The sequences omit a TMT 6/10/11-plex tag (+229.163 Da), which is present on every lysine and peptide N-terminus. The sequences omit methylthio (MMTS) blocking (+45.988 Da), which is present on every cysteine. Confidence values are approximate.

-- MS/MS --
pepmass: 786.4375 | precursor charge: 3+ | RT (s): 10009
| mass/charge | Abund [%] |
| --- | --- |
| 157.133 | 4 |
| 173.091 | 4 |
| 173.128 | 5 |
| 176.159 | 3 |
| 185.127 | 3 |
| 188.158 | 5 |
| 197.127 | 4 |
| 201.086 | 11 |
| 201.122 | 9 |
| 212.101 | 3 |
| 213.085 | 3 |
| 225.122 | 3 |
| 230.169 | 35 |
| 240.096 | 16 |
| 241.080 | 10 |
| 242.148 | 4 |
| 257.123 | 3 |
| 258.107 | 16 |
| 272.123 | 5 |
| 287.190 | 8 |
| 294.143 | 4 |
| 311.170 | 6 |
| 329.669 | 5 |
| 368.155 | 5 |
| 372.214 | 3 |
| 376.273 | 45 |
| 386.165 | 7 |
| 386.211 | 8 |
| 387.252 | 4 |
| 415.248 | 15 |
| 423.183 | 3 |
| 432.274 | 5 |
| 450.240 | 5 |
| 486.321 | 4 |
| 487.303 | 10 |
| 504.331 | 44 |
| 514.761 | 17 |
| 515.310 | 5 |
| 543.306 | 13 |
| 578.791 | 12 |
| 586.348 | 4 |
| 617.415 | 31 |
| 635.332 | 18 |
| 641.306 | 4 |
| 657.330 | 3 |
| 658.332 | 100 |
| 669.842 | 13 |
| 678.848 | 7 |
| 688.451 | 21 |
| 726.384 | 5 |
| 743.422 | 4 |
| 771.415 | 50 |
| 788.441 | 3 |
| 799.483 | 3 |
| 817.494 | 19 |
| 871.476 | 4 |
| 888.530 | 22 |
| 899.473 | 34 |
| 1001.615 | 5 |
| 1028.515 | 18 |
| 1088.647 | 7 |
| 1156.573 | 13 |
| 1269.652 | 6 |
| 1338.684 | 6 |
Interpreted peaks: 157.133 internal-LA-CO; 173.091 internal-AE-CO; 173.128 internal-LS-CO; 185.127 internal-LA; 201.086 internal-AE; 201.122 internal-LS; 230.169 tag ion; 240.096 internal-QE-H2O; 242.148 internal-IQ; 257.123 internal-QQ; 258.107 internal-QE; 272.123 internal-AEA; 287.190 b1; 368.155 internal-QEQ-H2O; 376.273 y1; 386.165 internal-QEQ; 387.252 a2; 415.248 b2; 486.321 y2-H2O; 487.303 y2-NH3; 504.331 y2; 515.310 a3; 543.306 b3; 617.415 y3; 641.306 b4-NH3; 658.332 b4; 688.451 y4; 743.422 a5; 771.415 b5; 799.483 y5-H2O; 817.494 y5; 871.476 a6; 888.530 y6; 899.473 b6; 1001.615 y7; 1028.515 b7; 1088.647 y8; 1156.573 b8; 1269.652 b9; 1338.684 b10-H2O
Match: GQQDIQEQLSLAEALQK
Chance of being right: 99%
Modified residues: only the fixed ones
Calculated mass: 2356.3004 Da
Matched intensity: 80%
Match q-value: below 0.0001

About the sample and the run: The study's record names Mus musculus and Rattus norvegicus. Proteins digested with trypsin, TMT 10-plex labelled, pooled, high-pH RP fractionated; biotinylated (formerly S-nitrosated) peptides enriched by avidin affinity; nano-LC C18 on Orbitrap, data-dependent CID MS/MS. Digest: trypsin. Which instrument? Q Exactive HF.